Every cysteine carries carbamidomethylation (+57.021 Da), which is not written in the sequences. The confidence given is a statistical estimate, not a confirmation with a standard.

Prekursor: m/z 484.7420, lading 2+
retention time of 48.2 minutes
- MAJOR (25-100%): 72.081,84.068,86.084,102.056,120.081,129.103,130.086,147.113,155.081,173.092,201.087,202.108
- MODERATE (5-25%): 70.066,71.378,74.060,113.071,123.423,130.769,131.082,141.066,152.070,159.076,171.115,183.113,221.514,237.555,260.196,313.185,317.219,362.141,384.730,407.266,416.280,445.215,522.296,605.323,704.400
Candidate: AEVM(+15.99)DFIK [secure]
PTMs: oxidation on M4 | Molecular formula: C43H69N9O14S | Calculated monoisotopic mass: 967.4685 Da | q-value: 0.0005 | From protein: Glycine--tRNA ligase beta subunit (glyS, Q04JM8) | Residues: 520-527 | Organism: Streptococcus pneumoniae | Measured neutral mass: 967.469 Da
Fragment assignments: 147.113 y1+; 260.196 y2+; 407.266 y3+; 522.296 y4+; 201.087 b2+; 129.103 y1-H2O+; 130.086 y1-NH3+; 704.400 y6-CH4SO+; 173.092 a2+; 362.141 int(VM(+15.99)D); 72.081 Imm-V; 102.056 Imm-E; 120.081 Imm-F

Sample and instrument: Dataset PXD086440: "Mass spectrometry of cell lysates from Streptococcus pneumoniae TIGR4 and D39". The study covers Streptococcus pneumoniae TIGR4 and Streptococcus pneumoniae D39. Recorded for this sample: strain: TIGR4; genotype: wild type; material: cell lysate; extract: size-exclusion fractions 4-5, >10 kDa, SDS-PAGE band. The proteins had been digested by trypsin. The instrument used was Q Exactive HF.